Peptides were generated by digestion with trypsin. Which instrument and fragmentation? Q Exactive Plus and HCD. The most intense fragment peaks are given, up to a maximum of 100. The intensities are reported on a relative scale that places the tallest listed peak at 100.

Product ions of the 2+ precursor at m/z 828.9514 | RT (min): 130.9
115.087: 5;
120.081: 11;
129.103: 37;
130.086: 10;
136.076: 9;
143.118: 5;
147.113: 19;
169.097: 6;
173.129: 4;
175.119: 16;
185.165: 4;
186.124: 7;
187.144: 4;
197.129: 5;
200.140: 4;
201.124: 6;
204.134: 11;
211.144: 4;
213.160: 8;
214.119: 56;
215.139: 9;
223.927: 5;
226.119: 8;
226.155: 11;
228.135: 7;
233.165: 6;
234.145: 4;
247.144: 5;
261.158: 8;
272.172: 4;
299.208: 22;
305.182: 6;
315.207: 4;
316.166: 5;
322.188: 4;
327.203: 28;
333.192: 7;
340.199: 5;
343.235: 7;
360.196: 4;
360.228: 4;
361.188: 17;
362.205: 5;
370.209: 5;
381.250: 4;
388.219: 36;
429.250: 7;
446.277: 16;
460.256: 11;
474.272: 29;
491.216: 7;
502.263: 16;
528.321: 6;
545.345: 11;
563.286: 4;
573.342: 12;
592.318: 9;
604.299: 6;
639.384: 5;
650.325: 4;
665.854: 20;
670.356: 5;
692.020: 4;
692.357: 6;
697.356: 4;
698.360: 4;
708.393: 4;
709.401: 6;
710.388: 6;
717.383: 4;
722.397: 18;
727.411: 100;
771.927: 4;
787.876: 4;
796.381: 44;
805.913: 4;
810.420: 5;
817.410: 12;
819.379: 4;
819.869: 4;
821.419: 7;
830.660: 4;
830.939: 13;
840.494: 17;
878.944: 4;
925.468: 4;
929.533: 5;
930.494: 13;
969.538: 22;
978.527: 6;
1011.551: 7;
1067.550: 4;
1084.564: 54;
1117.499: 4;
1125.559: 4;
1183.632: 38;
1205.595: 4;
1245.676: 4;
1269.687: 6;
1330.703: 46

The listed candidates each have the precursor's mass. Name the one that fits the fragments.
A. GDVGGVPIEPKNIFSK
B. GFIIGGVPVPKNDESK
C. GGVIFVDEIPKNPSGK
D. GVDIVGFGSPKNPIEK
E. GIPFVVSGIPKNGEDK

It's C: GGVIFVDEIPKNPSGK. For the b and y ions, the match counts are 2 for A, 5 for B, 21 for C, 2 for D and 1 for E.

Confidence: 99%
Identified fragments: {"y1 +K": 147.113, "y2 +G": 204.134, "y4 +PS": 388.219, "y5 +N": 502.263, "y7 +PK": 727.411, "y8 +I": 840.494, "y9 +E": 969.538, "y10 +D": 1084.564, "y11 +V": 1183.632, "y11++": 592.318, "y12 +F": 1330.703, "y12++": 665.854, "y13++ +I": 722.397, "y14++ +V": 771.927, "b3 +GGV": 214.119, "b4 +I": 327.203, "b5 +F": 474.272, "b6 +V": 573.342, "b8 +DE": 817.410, "b9 +I": 930.494, "b12 +PKN": 1269.687, "y1-H2O": 129.103, "y1-NH3": 130.086, "y4-H2O": 370.209, "y7-H2O": 709.401, "y7-NH3": 710.388, "b7-H2O": 670.356, "a3": 186.124, "a4": 299.208, "a5": 446.277, "a6": 545.345, "int. VI-CO": 185.165, "int. IP": 211.144, "int. VI": 213.160, "int. PK": 226.155, "int. IF-CO": 233.165, "int. FV": 247.144, "int. IF": 261.158, "int. PKN": 340.199, "int. VIF": 360.228, "int. FVDE": 491.216, "Imm-F": 120.081}